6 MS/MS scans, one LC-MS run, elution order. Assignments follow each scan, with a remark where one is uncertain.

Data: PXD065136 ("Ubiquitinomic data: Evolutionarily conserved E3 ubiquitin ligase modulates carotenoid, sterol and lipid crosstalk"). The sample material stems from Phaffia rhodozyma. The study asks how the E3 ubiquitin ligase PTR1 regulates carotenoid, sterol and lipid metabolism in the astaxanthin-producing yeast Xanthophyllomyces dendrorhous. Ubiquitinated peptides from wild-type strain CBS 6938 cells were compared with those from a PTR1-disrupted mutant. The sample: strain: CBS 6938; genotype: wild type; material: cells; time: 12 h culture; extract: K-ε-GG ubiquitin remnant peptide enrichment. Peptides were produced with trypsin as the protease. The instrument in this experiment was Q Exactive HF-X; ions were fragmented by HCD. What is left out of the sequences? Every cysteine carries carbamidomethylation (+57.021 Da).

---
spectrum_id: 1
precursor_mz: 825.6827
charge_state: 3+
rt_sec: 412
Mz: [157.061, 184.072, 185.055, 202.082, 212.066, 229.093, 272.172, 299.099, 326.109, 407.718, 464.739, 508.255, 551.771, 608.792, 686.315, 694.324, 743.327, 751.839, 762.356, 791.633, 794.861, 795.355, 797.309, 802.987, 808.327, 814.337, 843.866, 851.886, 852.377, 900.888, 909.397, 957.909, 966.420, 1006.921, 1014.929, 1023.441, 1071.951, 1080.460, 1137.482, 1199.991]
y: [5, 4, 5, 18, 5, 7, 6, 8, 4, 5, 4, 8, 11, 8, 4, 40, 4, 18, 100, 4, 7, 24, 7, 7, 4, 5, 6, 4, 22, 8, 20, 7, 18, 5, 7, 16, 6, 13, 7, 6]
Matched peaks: 694.324 is y13^2, 795.355 is y15^2, 852.377 is y16^2, 909.397 is y17^2, 751.839 is y14^2, 966.420 is y18^2, 202.082 is b2, 1023.441 is y19^2, 1080.460 is y20^2, 551.771 is y10^2, 608.792 is y11^2, 299.099 is b3-NH3, 508.255 is y9^2, 900.888 is y17-NH3^2, 229.093 is int. NN, 1137.482 is y21^2, 1014.929 is y19-NH3^2, 957.909 is y18-NH3^2, 843.866 is y16-NH3^2, 1071.951 is y20-NH3^2, 272.172 is y2, 185.055 is b2-NH3, 407.718 is y7^2, 464.739 is y8^2, 743.327 is y14-NH3^2, 184.072 is b2-H2O
ID: SNNNNNNNSN[Deamidated]GNNSSNSNANRPR
Posterior probability: 98%
Intensity explained: 64%

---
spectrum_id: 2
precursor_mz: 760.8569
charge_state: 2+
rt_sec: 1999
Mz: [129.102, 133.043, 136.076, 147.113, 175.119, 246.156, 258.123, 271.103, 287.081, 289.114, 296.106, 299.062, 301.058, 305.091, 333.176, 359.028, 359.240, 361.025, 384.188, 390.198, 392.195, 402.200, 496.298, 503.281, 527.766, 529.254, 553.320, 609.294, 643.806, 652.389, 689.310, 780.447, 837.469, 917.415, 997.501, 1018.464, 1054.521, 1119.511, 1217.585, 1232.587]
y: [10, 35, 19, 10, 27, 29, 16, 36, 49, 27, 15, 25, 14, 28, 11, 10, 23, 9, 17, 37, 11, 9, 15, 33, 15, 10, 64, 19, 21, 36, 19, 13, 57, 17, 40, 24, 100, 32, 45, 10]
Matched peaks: 271.103 is b3-H2O, 1119.511 is y10, 289.114 is b3, 1018.464 is y9, 384.188 is b4-H2O, 917.415 is y8, 392.195 is y3, 1232.587 is y11, 147.113 is y1, 529.254 is y4, 129.102 is y1-H2O, 402.200 is b4
ID: [Carbamyl]-SGTLTTSETAHNMK
Posterior probability: 70%

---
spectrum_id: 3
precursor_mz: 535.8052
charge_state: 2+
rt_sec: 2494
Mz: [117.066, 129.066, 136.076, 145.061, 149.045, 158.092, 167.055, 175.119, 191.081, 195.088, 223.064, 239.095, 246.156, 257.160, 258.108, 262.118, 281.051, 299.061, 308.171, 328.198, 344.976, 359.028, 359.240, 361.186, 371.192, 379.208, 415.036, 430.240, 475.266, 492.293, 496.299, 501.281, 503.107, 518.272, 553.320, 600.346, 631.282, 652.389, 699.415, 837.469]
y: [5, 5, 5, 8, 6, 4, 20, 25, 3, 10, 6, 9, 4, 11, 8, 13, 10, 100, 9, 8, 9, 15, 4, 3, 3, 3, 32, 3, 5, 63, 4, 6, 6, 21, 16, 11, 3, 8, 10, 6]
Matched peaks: 175.119 is y1, 600.346 is y6, 699.415 is y7, 258.108 is b3, 501.281 is y5, 129.066 is b2, 158.092 is y1-NH3, 430.240 is y4, 371.192 is b4
ID: GAEIVVATPGR selected as M+1
Posterior probability: 99%
Intensity explained: 15%

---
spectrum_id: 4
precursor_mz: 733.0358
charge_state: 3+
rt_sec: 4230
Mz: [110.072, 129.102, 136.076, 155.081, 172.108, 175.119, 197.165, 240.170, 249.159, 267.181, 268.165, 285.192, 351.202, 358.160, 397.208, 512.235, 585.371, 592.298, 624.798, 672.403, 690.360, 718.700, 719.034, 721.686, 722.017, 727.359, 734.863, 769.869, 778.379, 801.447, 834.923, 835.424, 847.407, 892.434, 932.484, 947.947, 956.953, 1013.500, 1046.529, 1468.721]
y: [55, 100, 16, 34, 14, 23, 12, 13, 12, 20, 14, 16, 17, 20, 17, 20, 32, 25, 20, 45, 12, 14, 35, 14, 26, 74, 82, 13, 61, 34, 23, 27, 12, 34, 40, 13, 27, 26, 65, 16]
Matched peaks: 734.863 is y13^2, 727.359 is parent-NH3^3, 1046.529 is y9, 778.379 is y14^2, 110.072 is immonium H, 672.403 is y6, 932.484 is y8, 801.447 is y7, 892.434 is y16^2, 585.371 is y5, 835.424 is y15^2+i, 956.953 is y17^2, 1013.500 is y18^2, 592.298 is y10^2, 834.923 is y15^2, 175.119 is y1, 512.235 is b4-NH3, 267.181 is b2-H2O, 624.798 is b11-NH3^2, 358.160 is int. LED, 397.208 is b3-NH3, 285.192 is b2, 1468.721 is y13, 268.165 is b2-NH3, 172.108 is b1, 769.869 is y14-NH3^2, 947.947 is y17-H2O^2
ID: [Carbamyl]-KLEDISPSTHNMESPIVTR
Posterior probability: 90%
Intensity explained: 73%

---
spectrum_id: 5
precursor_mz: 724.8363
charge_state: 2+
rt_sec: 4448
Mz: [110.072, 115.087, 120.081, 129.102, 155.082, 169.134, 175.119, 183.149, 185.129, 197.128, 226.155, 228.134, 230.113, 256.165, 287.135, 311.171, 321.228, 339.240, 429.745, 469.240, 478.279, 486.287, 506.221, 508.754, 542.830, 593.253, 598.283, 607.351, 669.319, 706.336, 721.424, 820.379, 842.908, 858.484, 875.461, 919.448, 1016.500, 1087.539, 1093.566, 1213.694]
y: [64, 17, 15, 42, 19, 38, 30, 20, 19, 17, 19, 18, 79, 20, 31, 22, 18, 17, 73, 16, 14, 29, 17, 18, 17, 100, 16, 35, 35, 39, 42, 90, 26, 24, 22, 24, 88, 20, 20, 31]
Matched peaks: 230.113 is y2, 287.135 is y3, 120.081 is immonium F
ID: KIWCFGPEGSGPN
Posterior probability: 50%

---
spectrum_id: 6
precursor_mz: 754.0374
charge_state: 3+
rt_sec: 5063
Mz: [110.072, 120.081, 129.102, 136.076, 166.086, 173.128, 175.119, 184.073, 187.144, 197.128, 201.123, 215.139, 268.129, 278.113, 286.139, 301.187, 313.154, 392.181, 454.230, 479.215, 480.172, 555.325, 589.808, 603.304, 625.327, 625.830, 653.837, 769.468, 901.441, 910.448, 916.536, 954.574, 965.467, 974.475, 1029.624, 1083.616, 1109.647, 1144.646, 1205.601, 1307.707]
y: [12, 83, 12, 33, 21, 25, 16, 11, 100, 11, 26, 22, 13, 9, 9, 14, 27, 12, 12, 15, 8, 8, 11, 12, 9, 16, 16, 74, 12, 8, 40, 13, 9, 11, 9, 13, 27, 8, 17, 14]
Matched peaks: 120.081 is immonium F, 313.154 is y2, 166.086 is y1, 653.837 is b13^2, 110.072 is immonium H, 901.441 is b19-H2O^2, 974.475 is b20^2, 589.808 is b11^2, 965.467 is b20-H2O^2, 625.327 is b12^2, 910.448 is b19^2
ID: HTRPGLLSMANAGPGTNGSQFF
Posterior probability: 90%
Intensity explained: 27%; Specificity: one end was not made by the enzyme